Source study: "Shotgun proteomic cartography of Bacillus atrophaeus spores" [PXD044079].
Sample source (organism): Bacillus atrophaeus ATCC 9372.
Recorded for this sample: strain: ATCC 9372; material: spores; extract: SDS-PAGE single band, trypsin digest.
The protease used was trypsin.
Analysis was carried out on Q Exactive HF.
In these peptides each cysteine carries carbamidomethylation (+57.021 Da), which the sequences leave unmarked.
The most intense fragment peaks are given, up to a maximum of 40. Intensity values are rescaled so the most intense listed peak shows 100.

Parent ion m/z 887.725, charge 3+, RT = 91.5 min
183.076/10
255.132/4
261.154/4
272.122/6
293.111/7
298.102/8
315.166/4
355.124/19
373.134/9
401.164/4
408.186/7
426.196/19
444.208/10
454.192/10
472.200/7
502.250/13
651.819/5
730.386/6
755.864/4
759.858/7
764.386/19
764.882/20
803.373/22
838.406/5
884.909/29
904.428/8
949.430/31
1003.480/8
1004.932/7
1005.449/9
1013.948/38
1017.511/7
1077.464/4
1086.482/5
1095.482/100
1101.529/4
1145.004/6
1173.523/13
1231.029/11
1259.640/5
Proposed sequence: EADGVYEEYSSELADSADREAQAR (high)
Mods: none
Elemental formula: C109H165N31O47
Calculated monoisotopic mass: 2660.1474 Da
Matched intensity: 77%
From protein: YfhD (BATR1942_01810, A0ABM5LTZ7)
Position in protein: 27-50
Observed mass: 2660.153 Da
Order taken from the database: E1-A2, S11-E12, L13-D15, S16-D18, R19-R24
Explained peaks:
730.386	y6
1003.480	y9
502.250	y9^2+
651.819	y12^2+
759.858	y14^2+
803.373	y15^2+
884.909	y16^2+
949.430	y17^2+
1013.948	y18^2+
1095.482	y19^2+
1145.004	y20^2+
1173.523	y21^2+
1231.029	y22^2+
373.134	b4
472.200	b5
1004.932	y18-H2O^2+
1005.449	y18-NH3^2+
1086.482	y19-H2O^2+
183.076	b2-H2O
298.102	b3-H2O
355.124	b4-H2O
454.192	b5-H2O
444.208	a5
272.122	int(DGV)
293.111	int(YE)